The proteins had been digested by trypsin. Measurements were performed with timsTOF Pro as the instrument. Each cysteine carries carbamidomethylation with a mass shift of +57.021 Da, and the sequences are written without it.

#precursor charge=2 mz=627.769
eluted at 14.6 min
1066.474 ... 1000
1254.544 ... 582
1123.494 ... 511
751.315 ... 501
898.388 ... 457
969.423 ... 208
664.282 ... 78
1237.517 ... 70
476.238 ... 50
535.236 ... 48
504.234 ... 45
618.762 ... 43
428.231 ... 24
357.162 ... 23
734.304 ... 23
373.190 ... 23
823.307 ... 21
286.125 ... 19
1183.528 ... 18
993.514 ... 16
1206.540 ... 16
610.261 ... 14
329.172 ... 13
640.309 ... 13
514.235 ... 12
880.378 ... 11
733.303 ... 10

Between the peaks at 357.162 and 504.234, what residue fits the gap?
Measured gap 147.072 versus residue mass 147.068: a match to phenylalanine (F).

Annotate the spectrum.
{"1066.47": "y10+", "1254.54": "parent+", "1123.49": "y11+", "751.32": "y7+", "898.39": "y8+", "969.42": "y9+", "664.28": "y6+", "476.24": "a5+", "535.24": "y5+", "504.23": "b5+", "618.76": "parent-H2O++", "357.16": "b4+", "373.19": "int GPAF", "286.13": "b3+", "880.38": "y8-H2O+", "733.30": "y7-H2O+"}

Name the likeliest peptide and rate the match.
MGPAFSESDADK, probability 0.99

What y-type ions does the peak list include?
y5, y6, y7, y8, y9, y10 and y11.

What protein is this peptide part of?
Glutathione S-transferase 1 (AM587_10004334, A0A0W8CR83), residues 134 to 145 (other genes whose proteins hold it: 4).

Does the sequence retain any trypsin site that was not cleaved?
No.

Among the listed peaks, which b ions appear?
b3, b4 and b5.